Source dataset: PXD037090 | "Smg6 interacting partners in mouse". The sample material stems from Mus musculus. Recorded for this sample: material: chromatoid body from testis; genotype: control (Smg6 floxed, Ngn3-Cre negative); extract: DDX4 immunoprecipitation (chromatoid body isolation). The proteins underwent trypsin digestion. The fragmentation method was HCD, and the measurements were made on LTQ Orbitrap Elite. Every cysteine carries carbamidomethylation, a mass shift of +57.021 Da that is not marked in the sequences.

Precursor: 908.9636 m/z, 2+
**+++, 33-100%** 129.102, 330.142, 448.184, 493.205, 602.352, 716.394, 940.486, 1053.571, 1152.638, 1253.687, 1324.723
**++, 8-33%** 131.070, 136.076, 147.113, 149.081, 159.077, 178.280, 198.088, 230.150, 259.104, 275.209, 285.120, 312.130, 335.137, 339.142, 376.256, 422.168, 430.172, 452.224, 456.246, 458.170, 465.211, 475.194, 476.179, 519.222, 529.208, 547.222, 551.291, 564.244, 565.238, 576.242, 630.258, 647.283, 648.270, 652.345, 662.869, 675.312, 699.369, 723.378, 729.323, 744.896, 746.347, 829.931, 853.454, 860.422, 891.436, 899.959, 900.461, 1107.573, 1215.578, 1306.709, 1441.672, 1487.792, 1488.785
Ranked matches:
- ASGNYATVISHNPETKK - high, 99%
Mods: none
Molecular formula: C78H125N23O27
Monoisotopic mass: 1815.9115 Da
Mass error: +0.6 ppm
Intensity explained: 79%
Bonds covered: 13 of 16
Residues the ladder does not order: A1-S2, G3-N4, P13-E14
Peak labels: 129.10 (y1-H2O), 136.08 (immonium Y), 147.11 (y1), 159.08 (b2), 198.09 (b3-H2O), 230.15 (int. TK), 259.10 (int. SGN), 275.21 (y2), 312.13 (b4-H2O), 330.14 (b4), 335.14 (int. GNY), 339.14 (int. SHN), 376.26 (y3), 422.17 (int. SGNY), 452.22 (int. ISHN), 456.25 (int. PETK), 465.21 (a5), 475.19 (b5-H2O), 476.18 (b5-NH3), 493.21 (b5), 547.22 (b6-NH3), 564.24 (b6), 602.35 (y5), 647.28 (b7-H2O), 662.87 (y12++), 699.37 (y6-NH3), 716.39 (y6), 746.35 (b8-H2O), 829.93 (y15++), 853.45 (y7), 860.42 (b9-NH3), 899.96 (prec-H2O++), 900.46 (prec-H2O++ 13C), 940.49 (y8), 1053.57 (y9), 1152.64 (y10), 1215.58 (b12), 1253.69 (y11), 1306.71 (y12-H2O), 1324.72 (y12), 1441.67 (b14), 1487.79 (y13), 1488.79 (y13 13C)